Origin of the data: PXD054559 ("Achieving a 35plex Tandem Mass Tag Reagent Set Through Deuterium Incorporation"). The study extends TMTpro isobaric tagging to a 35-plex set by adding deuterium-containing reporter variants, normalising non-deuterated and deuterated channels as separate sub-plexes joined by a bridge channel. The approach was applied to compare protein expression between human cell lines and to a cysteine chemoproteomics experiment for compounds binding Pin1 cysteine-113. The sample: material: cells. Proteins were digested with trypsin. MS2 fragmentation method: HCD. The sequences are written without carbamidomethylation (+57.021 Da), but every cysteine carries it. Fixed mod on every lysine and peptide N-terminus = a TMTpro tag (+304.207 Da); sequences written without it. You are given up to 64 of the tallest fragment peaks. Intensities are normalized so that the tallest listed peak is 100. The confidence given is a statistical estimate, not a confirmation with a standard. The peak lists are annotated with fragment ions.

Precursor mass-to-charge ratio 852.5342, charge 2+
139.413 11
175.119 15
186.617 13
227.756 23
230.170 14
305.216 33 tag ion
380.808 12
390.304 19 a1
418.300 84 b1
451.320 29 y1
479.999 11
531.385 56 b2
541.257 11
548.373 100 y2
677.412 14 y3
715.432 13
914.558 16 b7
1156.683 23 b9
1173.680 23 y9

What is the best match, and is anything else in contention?
LLPTGAGLEPK (0.99)

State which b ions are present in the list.
b1, b2, b7 and b9.

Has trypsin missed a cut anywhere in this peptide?
No site was missed.